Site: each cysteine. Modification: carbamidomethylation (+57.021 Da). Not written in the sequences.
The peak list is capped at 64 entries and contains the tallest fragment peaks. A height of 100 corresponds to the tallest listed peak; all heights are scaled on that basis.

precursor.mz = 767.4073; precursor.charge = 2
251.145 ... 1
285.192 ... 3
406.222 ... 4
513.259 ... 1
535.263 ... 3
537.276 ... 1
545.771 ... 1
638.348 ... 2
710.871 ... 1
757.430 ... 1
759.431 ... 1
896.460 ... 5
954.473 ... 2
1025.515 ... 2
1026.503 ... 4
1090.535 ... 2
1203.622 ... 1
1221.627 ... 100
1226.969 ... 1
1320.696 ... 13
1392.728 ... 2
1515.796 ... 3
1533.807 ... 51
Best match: AAAVPVEFK[+86.0368]EHHL (probable)
Chemical formula: C71H108N18O20
Monoisotopic mass: 1532.7987 Da
Precursor error: +0.9 ppm
Explained intensity: 88%
Organism: Mus musculus
Neutral mass: 1532.800 Da
Residues whose order the peaks leave open: P5-V6, F8-K9, H11-L13
Peak labels: 406.222 [y3] | 513.259 [y7(2+)] | 535.263 [y4] | 638.348 [b7] | 896.460 [y6] | 1025.515 [y7] | 1203.622 [y9-18] | 1221.627 [y9] | 1320.696 [y10] | 1533.807 [parent]

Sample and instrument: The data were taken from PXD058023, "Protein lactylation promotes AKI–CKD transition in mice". Derived from Mus musculus. Conditions of this sample: material: kidney. enzyme=trypsin. Spectra were acquired on timsTOF Pro. The peak lists were processed by MaxQuant, which moves fragments of known charge to their 1+ m/z.